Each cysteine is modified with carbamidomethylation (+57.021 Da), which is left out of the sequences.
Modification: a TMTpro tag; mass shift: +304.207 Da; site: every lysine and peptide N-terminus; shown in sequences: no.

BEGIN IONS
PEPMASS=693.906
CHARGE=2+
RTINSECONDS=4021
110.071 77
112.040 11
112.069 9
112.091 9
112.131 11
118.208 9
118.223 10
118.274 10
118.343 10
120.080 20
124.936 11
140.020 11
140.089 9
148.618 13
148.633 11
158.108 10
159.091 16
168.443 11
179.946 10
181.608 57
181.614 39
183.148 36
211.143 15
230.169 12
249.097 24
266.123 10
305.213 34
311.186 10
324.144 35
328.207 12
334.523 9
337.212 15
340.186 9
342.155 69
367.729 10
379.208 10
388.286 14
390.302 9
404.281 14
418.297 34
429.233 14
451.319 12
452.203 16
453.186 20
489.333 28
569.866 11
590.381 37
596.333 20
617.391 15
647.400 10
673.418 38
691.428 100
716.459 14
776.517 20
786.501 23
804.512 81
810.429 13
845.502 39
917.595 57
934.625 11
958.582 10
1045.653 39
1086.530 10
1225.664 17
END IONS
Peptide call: LATTILQHW
Conf.: 0.99
Next best: none
Modifications: only the fixed ones | Molecular formula: C59[13C]7H104N14[15N]2O16 | Monoisotopic mass: 1385.7992 Da | Matched intensity: 53% | Bonds covered: 7 of 8 | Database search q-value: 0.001 | From protein: DNA-dependent protein kinase catalytic subunit (PRKDC, P78527) | Protein positions: 1618-1626
Peaks accounted for: 110.071 is Imm-H, 159.091 is Imm-W, 266.123 is int(QH), 305.213 is tag ion, 324.144 is y2-H2O+, 342.155 is y2+, 379.208 is int(LQH), 390.302 is a1+, 418.297 is b1+, 452.203 is y3-H2O+, 453.186 is y3-NH3+, 489.333 is b2+, 590.381 is b3+, 673.418 is b4-H2O+, 691.428 is b4+, 776.517 is a5+, 786.501 is b5-H2O+, 804.512 is b5+, 917.595 is b6+, 1045.653 is b7+

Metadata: The sample originates from Homo sapiens. Peptides were produced with trypsin as the protease. Mass spectrometer: Orbitrap Eclipse. Fragmentation method: HCD.